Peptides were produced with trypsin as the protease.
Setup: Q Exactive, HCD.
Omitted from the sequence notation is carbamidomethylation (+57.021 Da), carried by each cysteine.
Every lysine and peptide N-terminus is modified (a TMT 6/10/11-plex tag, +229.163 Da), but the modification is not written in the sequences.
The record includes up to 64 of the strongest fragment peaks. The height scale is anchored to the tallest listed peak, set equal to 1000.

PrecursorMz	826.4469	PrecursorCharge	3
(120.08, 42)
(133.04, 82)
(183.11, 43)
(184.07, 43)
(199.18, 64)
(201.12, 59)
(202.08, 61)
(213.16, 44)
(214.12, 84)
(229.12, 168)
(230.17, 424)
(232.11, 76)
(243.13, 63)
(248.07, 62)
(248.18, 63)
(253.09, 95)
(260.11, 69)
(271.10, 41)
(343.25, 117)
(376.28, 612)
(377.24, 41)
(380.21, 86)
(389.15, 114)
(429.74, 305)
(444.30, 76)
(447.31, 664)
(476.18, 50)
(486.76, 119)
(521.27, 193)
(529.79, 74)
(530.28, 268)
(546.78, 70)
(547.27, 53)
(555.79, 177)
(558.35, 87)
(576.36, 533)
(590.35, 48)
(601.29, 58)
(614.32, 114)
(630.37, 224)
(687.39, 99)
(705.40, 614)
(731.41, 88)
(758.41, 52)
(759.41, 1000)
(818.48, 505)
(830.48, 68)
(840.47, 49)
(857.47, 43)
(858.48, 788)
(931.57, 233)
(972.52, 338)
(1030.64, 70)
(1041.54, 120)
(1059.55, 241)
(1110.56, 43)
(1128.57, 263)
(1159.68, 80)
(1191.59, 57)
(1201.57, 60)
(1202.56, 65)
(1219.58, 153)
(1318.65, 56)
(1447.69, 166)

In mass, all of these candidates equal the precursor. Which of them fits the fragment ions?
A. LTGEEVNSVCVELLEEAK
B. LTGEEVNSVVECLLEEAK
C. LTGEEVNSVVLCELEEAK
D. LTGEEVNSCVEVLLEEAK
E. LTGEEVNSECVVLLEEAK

Option D, LTGEEVNSCVEVLLEEAK.

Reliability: 0.99
Fragment annotation: 133.04 immonium C(cam) | 184.07 int. NS-H2O | 201.12 int. EV-CO | 202.08 int. NS | 213.16 int. VL | 214.12 int. VN | 229.12 int. EV | 230.17 cleaved tag | 232.11 int. CV-CO | 243.13 int. LE | 248.07 int. SC | 260.11 int. CV | 343.25 b1 | 376.28 y1 | 389.15 int. CVE | 444.30 b2 | 447.31 y2 | 476.18 int. SCVE | 558.35 y3-H2O | 576.36 y3 | 630.37 b4 | 687.39 y4-H2O | 705.40 y4 | 731.41 a5 | 759.41 b5 | 818.48 y5 | 830.48 a6 | 840.47 b6-H2O | 858.48 b6 | 931.57 y6 | 972.52 b7 | 1030.64 y7 | 1041.54 b8-H2O | 1059.55 b8 | 1159.68 y8 | 1191.59 a9 | 1201.57 b9-H2O | 1202.56 b9-NH3 | 1219.58 b9 | 1318.65 b10 | 1447.69 b11